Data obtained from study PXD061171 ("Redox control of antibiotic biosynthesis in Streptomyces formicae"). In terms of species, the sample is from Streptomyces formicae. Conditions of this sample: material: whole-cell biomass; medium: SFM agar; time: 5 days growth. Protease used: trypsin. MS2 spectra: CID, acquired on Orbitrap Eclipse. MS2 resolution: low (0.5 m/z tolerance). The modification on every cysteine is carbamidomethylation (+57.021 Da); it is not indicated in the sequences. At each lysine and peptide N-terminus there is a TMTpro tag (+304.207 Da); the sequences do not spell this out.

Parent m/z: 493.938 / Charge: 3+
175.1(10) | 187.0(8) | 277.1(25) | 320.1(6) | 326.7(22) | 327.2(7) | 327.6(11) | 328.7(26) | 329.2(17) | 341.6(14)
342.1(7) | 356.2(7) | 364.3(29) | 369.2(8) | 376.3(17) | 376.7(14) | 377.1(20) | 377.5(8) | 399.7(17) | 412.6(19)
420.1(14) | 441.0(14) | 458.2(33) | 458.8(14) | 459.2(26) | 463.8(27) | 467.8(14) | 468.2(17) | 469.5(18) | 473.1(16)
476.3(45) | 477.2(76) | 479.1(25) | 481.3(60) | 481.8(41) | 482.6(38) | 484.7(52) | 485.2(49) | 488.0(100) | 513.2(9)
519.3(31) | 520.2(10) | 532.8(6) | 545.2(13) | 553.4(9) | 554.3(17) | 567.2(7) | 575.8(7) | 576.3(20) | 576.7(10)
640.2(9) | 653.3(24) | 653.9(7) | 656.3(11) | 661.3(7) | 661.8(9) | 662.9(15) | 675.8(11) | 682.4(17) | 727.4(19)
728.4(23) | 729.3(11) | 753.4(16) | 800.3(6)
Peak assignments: 175.1 y1 +R, 545.2 y5, 682.4 y6 +H, 341.6 y6 2+, 753.4 y7 +A, 377.1 y7 2+, 412.6 y8 2+ +A, 481.3 y9 2+ +H, 519.3 b2 +VD, 656.3 b3 +H, 328.7 b3 2+, 727.4 b4 +A, 364.3 b4 2+, 399.7 b5 2+ +A, 468.2 b6 2+ +H, 532.8 b7 2+ +E, 653.3 b10 2+ +AAV, 327.2 y3-H2O, 376.3 a1, 488.0 precursor-H2O 3+, 520.2 b2 iso1
Possible sequences: {"VDHAAHEAAVR": "99%"}
PTMs: only the fixed ones | Chemical formula: C57[13C]7H103N19[15N]2O19 | Theoretical neutral mass: 1478.7915 Da | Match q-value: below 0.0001 | Protein match: Cys-tRNA(Pro) deacylase YbaK (KY5_4088c, A0A291QC71) | Taxon: Streptomyces formicae | Order taken from the database: V1-D2, A8-V10